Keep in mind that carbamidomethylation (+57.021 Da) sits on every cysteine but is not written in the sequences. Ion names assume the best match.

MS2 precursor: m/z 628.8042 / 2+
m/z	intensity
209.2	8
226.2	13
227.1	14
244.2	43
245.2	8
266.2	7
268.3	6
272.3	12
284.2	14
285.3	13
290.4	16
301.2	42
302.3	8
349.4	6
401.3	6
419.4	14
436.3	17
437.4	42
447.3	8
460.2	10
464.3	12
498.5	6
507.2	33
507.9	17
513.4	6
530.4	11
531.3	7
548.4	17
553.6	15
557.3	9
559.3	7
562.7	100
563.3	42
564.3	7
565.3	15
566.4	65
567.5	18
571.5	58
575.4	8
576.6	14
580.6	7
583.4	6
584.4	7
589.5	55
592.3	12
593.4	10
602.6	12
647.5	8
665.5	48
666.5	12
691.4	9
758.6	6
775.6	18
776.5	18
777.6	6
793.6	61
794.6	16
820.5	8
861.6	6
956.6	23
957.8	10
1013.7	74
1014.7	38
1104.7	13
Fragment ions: y2 = 290.4, y3 = 437.4, y4 = 566.4, y5 = 665.5, y6 = 793.6, y7 = 956.6, y8 = 1013.7, y8++ = 507.2, y9++ = 571.5, b2 = 244.2, b3 = 301.2, b4 = 464.3, b5 = 592.3, b6 = 691.4, b7 = 820.5, b9 = 1104.7, y2-H2O = 272.3, y3-H2O = 419.4, y4-H2O = 548.4, y5-H2O = 647.5, y6-NH3 = 776.5, y8-H2O++ = 498.5, b2-H2O = 226.2, b2-NH3 = 227.1, b3-NH3 = 284.2, b4-NH3 = 447.3, b5-NH3 = 575.4, a4 = 436.3, y4 13C = 567.5, y5 13C = 666.5, y6-NH3 13C = 777.6, y6 13C = 794.6, y7 13C = 957.8, y8 13C = 1014.7
Sequence: DQGYQVEFHK(+6)
Confidence: 0.99
Mods: a heavy SILAC label on K10; Calculated mass: 1255.5929 Da; Error: +0.8 ppm; Intensity explained: 64%; Bond coverage: 9 of 9; Source protein: D-3-phosphoglycerate dehydrogenase 2 (SER33, P40510); Location: 77-86; Taxon: Saccharomyces cerevisiae; Measured neutral mass: 1255.594 Da; Stretches of unproven order: none

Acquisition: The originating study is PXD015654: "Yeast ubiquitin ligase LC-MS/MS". The sample was obtained from Saccharomyces cerevisiae. The study screens for substrates of the yeast ubiquitin ligase Hrt3 (F-box subunit of the SCF complex) by combining SILAC quantitative proteomics with Hrt3 overexpression and knockout. Light- and heavy-labelled cultures are mixed, and ubiquitin conjugates or total lysates are separated by SDS-PAGE into gel slices for LC-MS/MS. Recorded for this sample: material: cells; medium: synthetic complete medium (SILAC light/heavy); time: early logarithmic phase. Digestion: trypsin. Fragment spectra were generated by CID and measured on LTQ Orbitrap Velos. Fragment m/z values are accurate only to about 0.5.